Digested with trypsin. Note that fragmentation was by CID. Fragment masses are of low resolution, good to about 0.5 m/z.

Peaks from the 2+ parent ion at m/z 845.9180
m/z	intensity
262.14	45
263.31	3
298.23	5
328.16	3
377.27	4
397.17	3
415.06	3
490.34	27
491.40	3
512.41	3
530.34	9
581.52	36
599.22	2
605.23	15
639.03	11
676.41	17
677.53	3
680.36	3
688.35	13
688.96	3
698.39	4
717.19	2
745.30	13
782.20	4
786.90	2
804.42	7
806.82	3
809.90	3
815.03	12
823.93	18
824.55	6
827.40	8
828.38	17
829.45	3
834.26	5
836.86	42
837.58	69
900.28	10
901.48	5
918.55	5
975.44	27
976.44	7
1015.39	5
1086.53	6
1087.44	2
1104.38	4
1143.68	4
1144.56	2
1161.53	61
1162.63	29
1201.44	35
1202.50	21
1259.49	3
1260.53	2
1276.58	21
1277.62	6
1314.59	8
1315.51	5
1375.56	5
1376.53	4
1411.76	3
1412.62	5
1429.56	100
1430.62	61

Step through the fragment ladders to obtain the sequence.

In neutral form, the 2+ precursor at m/z 845.9180 has a mass of 1689.821 Da.

y series, reading in from the C-terminus, initial value water plus a proton (19.018):
y2 262.14: +243.12 = a gap, perhaps D + K/Q, or E + N, or G + W, or R + S
y3 377.27: +115.13 = D
y4 490.34: +113.07 = L/I
y5 605.23: +114.89 = D
y6 676.41: +71.18 = A
y7 804.42: +128.01 = K/Q
y8 918.55: +114.13 = N
y9 975.44: +56.89 = G
y10 1104.38: +128.94 = E
y11 1161.53: +57.15 = G
y12 1276.58: +115.05 = D
y13 1375.56: +98.98 = V
Last y -> MH+ (whole peptide): 315.27 = a gap, perhaps E + W

b series, reading in from the N-terminus, initial value a proton (1.007):
b ion 415.06: +414.05 = an unread stretch
b ion 530.34: +115.28 = D
b ion 1015.39: +485.05 = an unread stretch
b ion 1201.44: +186.05 = a gap, perhaps W, or A + D, or E + G, or S + V
b ion 1314.59: +113.15 = L/I
b ion 1429.56: +114.97 = D
The whole peptide (MH+ - H2O) lies 243.26 above the last b ion, matching a gap, perhaps D + K/Q, or E + N, or G + W, or R + S

From these steps alone: <gap 315.27>VDGEGN(K/Q)ADLD<gap 243.12>. Read L as L or I.

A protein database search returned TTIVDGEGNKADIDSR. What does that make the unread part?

- TTI: calculated 315.179, observed 315.27
- SR: calculated 243.133, observed 243.12
Calculated mass 1689.817 Da; observed 1689.821 Da.

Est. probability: 99%
Fragment annotation: y2 = 262.14 | b3-H2O = 298.23 | y3 = 377.27 | b4-H2O = 397.17 | b4 = 415.06 | y4 = 490.34 | y4+i = 491.40 | b5-H2O = 512.41 | b5 = 530.34 | y11^2 = 581.52 | y5 = 605.23 | y12^2 = 639.03 | y6 = 676.41 | y6+i = 677.53 | a7 or y13^2 = 688.35 | b7-H2O = 698.39 | y14^2 or a8 = 745.30 | y7 = 804.42 | p-H2O^2 = 836.86 | y8 = 918.55 | y9 = 975.44 | y9+i = 976.44 | b10 = 1015.39 | y10 = 1104.38 | y11 = 1161.53 | y11+i = 1162.63 | b12 = 1201.44 | b12+i = 1202.50 | y12-NH3 = 1259.49 | y12-NH3+i = 1260.53 | y12 = 1276.58 | y12+i = 1277.62 | b13 = 1314.59 | b13+i = 1315.51 | y13 = 1375.56 | y13+i = 1376.53 | b14-H2O = 1411.76 | b14-NH3 = 1412.62 | b14 = 1429.56 | b14+i = 1430.62